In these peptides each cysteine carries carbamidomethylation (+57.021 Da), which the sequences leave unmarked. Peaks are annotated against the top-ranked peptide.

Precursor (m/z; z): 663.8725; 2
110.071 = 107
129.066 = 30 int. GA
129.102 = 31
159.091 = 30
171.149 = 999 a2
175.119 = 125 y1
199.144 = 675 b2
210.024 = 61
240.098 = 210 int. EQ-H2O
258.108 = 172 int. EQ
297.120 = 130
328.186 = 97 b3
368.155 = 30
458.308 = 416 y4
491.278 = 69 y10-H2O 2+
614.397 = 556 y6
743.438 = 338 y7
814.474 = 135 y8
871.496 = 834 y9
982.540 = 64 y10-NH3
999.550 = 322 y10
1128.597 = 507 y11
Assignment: VVEQGAEGVGLLR
Chance of being right: 99%
Mods: none; Formula: C57H99N17O19; Calculated monoisotopic mass: 1325.7303 Da; Matched intensity: 93%; Protein's organism: Pseudomonas putida; Neutral mass: 1325.730 Da; Stretches of unproven order: G8-V9, G10-L12

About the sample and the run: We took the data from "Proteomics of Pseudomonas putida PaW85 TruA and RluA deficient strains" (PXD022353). Organism: Pseudomonas putida KT2440. Experimental condition: strain: PaW85 (KT2440 isogenic); material: whole cells; genotype: truA deletion; medium: M9 glucose + casamino acids; time: mid-log phase. Digestion protease: trypsin. Instrument | LTQ Orbitrap XL.